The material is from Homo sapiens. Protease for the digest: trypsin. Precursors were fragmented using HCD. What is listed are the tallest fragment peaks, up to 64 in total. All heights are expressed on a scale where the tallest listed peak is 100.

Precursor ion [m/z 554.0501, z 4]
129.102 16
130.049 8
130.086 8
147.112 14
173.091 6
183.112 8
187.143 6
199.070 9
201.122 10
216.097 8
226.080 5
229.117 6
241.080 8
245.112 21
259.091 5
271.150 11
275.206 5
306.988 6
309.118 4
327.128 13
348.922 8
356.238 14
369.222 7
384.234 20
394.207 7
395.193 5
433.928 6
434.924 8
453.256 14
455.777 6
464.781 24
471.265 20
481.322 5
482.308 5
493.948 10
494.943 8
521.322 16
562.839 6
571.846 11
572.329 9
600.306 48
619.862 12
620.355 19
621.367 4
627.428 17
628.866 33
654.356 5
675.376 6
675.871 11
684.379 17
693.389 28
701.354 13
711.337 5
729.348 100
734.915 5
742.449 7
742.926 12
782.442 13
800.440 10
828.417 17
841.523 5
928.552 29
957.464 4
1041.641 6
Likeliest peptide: RNLSEEVENTISVDRPVKK
Probability correct: 99%
Modified residues: none
Molecular formula: C93H161N29O33
Precursor mass error: -4.5 ppm
Backbone bonds with an ion: 15 of 18
Protein: Calpain-3 (CAPN3, P20807)
Position in protein: 578-596
Species: Homo sapiens
Measured neutral mass: 2212.171 Da
Order taken from the database: R1-N2, R15-V17
Assignments:
y1-H2O 129.10
y1-NH3 130.09
y1 147.11
int LS-H2O 183.11
int LS 201.12
int NT 216.10
int EV 229.12
int EE-H2O 241.08
int EE 259.09
b2 271.15
y2 275.21
a3 356.24
b3 384.23
b4-H2O 453.26
y8-H2O++ 455.78
y8++ 464.78
b4 471.27
int RPVK 481.32
y9++ 521.32
y10-H2O++ 562.84
y10++ 571.85
b5 600.31
y11-H2O++ 619.86
y11-NH3++ 620.36
y5 627.43
y11++ 628.87
y12-H2O++ 684.38
y12++ 693.39
a6 701.35
b6-H2O 711.34
b6 729.35
y6 742.45
y13++ 742.93
b7 828.42
y7 841.52
y8 928.55
b8 957.46
y9 1041.64